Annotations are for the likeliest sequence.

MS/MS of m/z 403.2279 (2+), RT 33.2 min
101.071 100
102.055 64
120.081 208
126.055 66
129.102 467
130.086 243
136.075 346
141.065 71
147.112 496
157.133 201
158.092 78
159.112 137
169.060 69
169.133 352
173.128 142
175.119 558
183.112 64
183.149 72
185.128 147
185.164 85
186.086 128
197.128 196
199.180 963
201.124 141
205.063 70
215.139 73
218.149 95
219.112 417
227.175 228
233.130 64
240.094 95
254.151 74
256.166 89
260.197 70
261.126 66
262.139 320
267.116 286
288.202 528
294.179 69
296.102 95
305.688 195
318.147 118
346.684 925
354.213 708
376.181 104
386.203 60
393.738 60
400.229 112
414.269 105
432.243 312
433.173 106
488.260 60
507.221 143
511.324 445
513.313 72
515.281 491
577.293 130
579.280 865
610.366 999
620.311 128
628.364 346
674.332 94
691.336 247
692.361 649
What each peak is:
ion	m/z
y1 +K	147.11
y2 +D	262.14
y4 +GL	432.24
y5 +M[Oxidation]	579.28
y6 +I	692.36
y6 2+	346.68
b2 +II	227.18
y1-H2O	129.10
y1-NH3	130.09
y5-CH4SO	515.28
y6-CH4SO	628.36
a2	199.18
int(IM[Oxidation]G)	318.15
int(M[Oxidation]GLD)	433.17
Best candidate: IIM[Oxidation]GLDK
Chance of being right: 0.99
Modifications: oxidation on M3
Molecular formula: C35H64N8O11S
Precursor error: -0.3 ppm
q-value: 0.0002
Neutral mass: 804.441 Da
Residues whose order the peaks leave open: G4-L5
Probable second peptide in the scan: VPPIAGPR (2+), giving y1 175.12, b2 197.13, b3 294.18, y4 400.23, y5 513.31, y6 610.37

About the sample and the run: The origin of the sample is Marchantia polymorpha. Recorded for this sample: run type: fraction series; material: thallus with rhizoids; pooled conditions: Tak-1, Tak-2, Mpfer-1, Mpmri-1; extract: strong cation exchange fractionation; fraction: SCX fraction 5. The proteins underwent trypsin digestion. The fragmentation method was HCD, and the measurements were made on Q Exactive Plus.